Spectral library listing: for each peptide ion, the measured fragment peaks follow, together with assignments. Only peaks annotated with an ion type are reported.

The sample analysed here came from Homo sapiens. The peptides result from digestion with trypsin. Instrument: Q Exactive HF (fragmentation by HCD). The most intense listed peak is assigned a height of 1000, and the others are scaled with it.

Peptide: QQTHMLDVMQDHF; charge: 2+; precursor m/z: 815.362
(120.081) 147 = imm F
(239.116) 146 = b2-H2O
(240.098) 129 = b2-NH3
(303.145) 396 = y2
(418.171) 163 = y3
(478.205) 313 = b4-NH3
(609.240) 171 = b5-NH3
(636.782) 127 = y10++
(677.273) 183 = y5
(722.329) 120 = b6-NH3
(724.308) 168 = b12-NH3++
(732.820) 101 = b12++
(776.338) 195 = y6
(806.354) 476 = prec-H2O++
(806.851) 1000 = prec-NH3++
(836.369) 98 = b7-H2O
(837.359) 243 = b7-NH3
(891.367) 132 = y7
(936.428) 122 = b8-NH3
(1004.454) 209 = y8
(1135.486) 209 = y9
(1272.547) 132 = y10
(1309.573) 146 = b11-H2O
(1310.553) 214 = b11-NH3
Reliability: confident, 99%

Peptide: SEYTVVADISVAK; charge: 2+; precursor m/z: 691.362
(129.102) 292 = y1-H2O
(136.076) 945 = imm Y
(147.113) 291 = y1
(189.088) 319 = a2
(201.124) 430 = y2-NH3
(217.082) 669 = b2
(380.145) 231 = b3
(463.181) 325 = b4-H2O
(703.397) 540 = y7
(802.467) 1000 = y8
(901.535) 431 = y9
(1002.586) 398 = y10
Reliability: confident, 99%

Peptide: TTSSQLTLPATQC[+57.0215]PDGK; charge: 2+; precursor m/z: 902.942
(216.098) 21 = int(SQ)
(272.124) 22 = b3-H2O
(359.157) 18 = b4-H2O
(416.214) 113 = y4
(487.217) 46 = y9++
(505.227) 53 = b5
(558.235) 59 = y5-H2O
(576.240) 99 = y5
(600.299) 54 = b6-H2O
(618.312) 64 = b6
(687.280) 19 = y6-NH3
(701.347) 71 = b7-H2O
(704.306) 21 = y6
(719.356) 26 = b7
(805.359) 56 = y7
(814.430) 103 = b8-H2O
(894.439) 20 = prec-NH3++
(955.443) 25 = y9-H2O
(956.429) 22 = y9-NH3
(973.440) 1000 = y9
(1086.530) 143 = y10
(1187.572) 243 = y11
(1300.658) 100 = y12
Reliability: confident, 99%

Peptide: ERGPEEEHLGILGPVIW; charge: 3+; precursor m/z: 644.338
(159.092) 151 = imm W
(171.112) 99 = int(LG)
(199.181) 155 = int(IL-CO)
(205.097) 670 = y1
(212.103) 99 = b4-NH3++
(227.175) 95 = int(IL)
(318.181) 286 = y2
(482.711) 96 = b8++
(539.251) 120 = b9++
(567.762) 687 = b10++
(624.304) 496 = b11++
(680.845) 346 = b12++
(709.357) 866 = b13++
(757.883) 152 = b14++
(798.415) 96 = b15-H2O++
(807.418) 1000 = b15++
(863.960) 155 = b16++
(864.461) 181 = b16++ isotope
(1247.594) 116 = b11
(1417.714) 112 = b13
Reliability: confident, 99%